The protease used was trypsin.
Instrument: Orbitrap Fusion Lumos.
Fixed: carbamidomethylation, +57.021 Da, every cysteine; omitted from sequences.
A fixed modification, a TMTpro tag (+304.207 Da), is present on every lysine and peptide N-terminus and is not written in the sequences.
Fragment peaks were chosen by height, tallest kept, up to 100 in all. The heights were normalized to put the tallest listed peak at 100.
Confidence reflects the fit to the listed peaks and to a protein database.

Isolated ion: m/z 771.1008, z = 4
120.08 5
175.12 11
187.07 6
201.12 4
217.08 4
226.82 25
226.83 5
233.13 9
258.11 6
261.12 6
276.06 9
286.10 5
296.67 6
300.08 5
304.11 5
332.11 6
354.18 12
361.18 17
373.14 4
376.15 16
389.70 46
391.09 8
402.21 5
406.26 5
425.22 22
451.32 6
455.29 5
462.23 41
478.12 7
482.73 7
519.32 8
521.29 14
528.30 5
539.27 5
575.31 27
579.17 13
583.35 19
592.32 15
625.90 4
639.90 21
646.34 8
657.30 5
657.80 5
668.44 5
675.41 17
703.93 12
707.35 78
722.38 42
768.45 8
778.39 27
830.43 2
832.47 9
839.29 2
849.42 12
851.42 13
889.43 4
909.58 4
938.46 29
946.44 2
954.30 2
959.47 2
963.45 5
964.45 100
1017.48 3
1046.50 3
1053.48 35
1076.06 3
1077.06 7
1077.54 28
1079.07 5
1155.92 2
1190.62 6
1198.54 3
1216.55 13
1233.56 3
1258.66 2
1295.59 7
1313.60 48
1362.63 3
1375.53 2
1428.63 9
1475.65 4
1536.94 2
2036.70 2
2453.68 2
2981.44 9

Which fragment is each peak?
175.12 = y1, 361.18 = y3, 462.23 = y4, 575.31 = y5, 722.38 = y6, 851.42 = y7, 938.46 = y8, 1053.48 = y9, 1216.55 = y10, 1313.60 = y11, 657.30 = y11(2+), 1428.63 = y12, 406.26 = b1, 521.29 = b2, 592.32 = b3, 707.35 = b4, 778.39 = b5, 849.42 = b6, 964.45 = b7, 1077.54 = b8, 1190.62 = b9, 1198.54 = y10-H2O, 1295.59 = y11-H2O, 946.44 = b7-H2O, 187.07 = int(DA), 217.08 = int(SE), 233.13 = int(PY-CO), 258.11 = int(ADA), 261.12 = int(PY), 276.06 = int(DC), 286.10 = int(TSD-H2O), 304.11 = int(TSD), 332.11 = int(DSE), 373.14 = int(DADA), 376.15 = int(DPY), 391.09 = int(DCD), 478.12 = int(SDCD), 120.08 = immonium F, 657.80 = y11(2+) isotope

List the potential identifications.
TDADAADLITSDCDPYDSEFITGER
Confidence in the match: 99%
Apparently also in the isolation window: ILHIQQQLAGEQVALSDEVNQSEQTTNFHNR (5+, m/z 771.20): 668.44 = b3, 889.43 = y7, 909.58 = b5, 1017.48 = y8, 1233.56 = y10, 1475.65 = y12